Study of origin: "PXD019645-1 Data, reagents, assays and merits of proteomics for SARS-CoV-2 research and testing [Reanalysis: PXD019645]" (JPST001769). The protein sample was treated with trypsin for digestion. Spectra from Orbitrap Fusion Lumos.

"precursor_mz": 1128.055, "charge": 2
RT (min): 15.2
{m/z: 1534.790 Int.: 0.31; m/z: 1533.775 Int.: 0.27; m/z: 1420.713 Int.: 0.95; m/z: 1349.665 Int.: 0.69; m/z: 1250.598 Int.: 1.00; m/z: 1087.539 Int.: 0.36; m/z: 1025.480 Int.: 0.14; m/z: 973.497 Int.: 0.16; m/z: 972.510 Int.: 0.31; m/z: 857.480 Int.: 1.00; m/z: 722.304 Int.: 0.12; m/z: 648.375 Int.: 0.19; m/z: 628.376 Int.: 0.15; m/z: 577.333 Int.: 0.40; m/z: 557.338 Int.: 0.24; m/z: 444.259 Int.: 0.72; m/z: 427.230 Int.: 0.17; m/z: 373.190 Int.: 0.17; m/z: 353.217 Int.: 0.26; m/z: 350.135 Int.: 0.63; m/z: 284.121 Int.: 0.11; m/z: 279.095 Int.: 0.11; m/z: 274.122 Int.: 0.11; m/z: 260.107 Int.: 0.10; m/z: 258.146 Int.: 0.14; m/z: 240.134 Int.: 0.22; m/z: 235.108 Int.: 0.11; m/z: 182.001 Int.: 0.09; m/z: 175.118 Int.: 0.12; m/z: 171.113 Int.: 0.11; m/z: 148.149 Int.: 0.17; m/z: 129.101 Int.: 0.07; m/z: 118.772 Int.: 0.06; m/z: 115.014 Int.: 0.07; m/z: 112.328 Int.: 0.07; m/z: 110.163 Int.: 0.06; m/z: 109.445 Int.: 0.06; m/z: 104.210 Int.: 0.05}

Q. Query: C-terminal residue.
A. The residue is arginine (R).

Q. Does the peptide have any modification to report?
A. Yes. The peptide carries the following: carbamidomethylation on C5.

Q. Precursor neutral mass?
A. Multiplying (m/z − 1.00728) by 2 gives a neutral mass of 2254.095 Da.

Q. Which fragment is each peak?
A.
857.480  y9
1250.598  y12
1420.713  y14
444.259  y4
1349.665  y13
350.135  b3
1087.539  y11
1534.790  y15 13C
972.510  y10
1533.775  y15
353.217  internal ALPA
557.338  y5
427.230  y4-NH3
373.190  internal LC[Carbamidomethyl]V
628.376  y6
175.118  y1
722.304  b6
235.108  b2
171.113  internal AV
274.122  internal LC[Carbamidomethyl]
279.095  internal YD
260.107  internal C[Carbamidomethyl]V

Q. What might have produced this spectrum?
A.
1) AYDLC[Carbamidomethyl]VLAVYDDGATALPATR (99%)

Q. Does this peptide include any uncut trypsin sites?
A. No missed sites.

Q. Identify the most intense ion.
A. m/z 857.480 = y9; the last 9 residues (GATALPATR), charge 1+.

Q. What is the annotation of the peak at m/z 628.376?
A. m/z 628.376 is due to y6, that is, the last 6 residues (ALPATR), charge 1+.